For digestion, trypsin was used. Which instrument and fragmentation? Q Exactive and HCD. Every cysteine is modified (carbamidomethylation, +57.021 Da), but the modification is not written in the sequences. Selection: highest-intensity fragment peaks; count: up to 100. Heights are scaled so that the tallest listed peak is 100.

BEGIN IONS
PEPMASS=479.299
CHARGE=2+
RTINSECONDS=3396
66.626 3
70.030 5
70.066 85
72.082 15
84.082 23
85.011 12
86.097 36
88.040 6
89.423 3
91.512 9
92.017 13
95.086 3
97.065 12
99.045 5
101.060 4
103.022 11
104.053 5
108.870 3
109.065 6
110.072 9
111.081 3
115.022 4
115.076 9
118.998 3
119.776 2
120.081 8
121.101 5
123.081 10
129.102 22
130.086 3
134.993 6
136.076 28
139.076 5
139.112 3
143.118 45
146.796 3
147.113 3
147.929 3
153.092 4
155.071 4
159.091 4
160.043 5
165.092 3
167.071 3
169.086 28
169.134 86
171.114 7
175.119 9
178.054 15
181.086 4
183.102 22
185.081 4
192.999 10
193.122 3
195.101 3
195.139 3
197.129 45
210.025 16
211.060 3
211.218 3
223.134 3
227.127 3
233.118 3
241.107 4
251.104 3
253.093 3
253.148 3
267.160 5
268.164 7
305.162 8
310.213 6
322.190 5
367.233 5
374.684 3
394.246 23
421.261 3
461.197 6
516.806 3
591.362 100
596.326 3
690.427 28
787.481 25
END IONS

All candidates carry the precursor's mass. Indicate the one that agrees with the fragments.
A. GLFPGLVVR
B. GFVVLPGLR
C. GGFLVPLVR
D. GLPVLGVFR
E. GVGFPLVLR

D
Matched b and y fragment ions: 4 for A, 1 for B, 1 for C, 10 for D and 1 for E.

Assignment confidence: confident, 99%
Peaks accounted for: 175.119 is y1, 322.190 is y2, 421.261 is y3, 591.362 is y5, 690.427 is y6, 787.481 is y7, 394.246 is y7++, 171.114 is b2, 268.164 is b3, 367.233 is b4, 305.162 is y2-NH3, 143.118 is a2, 169.134 is internal PV-CO, 197.129 is internal PV, 310.213 is internal LPV, 70.066 is immonium P, 72.082 is immonium V, 86.097 is immonium L/I, 120.081 is immonium F